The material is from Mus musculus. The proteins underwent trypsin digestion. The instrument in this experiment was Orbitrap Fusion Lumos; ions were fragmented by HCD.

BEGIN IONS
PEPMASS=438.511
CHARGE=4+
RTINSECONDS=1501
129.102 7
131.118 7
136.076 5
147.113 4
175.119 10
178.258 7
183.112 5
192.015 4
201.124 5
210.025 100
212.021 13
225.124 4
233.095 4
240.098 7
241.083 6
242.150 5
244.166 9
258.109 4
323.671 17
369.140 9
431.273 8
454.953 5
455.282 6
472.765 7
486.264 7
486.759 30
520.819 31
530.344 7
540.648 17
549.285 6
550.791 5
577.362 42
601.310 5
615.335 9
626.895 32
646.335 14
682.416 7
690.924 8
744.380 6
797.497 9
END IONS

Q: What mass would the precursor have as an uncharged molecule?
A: With 1.00728 as the proton mass, (m/z − 1.00728) × 4 = 1750.015 Da.

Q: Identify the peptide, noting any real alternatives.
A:
- LQEQVLSRPAVVQKR, probability 99%

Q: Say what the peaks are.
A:
- 175.119: y1
- 225.124: b2-NH3
- 242.150: b2
- 431.273: y3
- 520.819: y9++
- 530.344: y4
- 577.362: y10++
- 626.895: y11++
- 682.416: y12-NH3++
- 690.924: y12++
- 797.497: y7

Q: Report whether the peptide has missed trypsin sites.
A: The chain stayed uncut after K14, which makes 1.

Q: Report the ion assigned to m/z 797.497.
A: m/z 797.497 is due to y7, that is, the last 7 residues (PAVVQKR), charge 1+.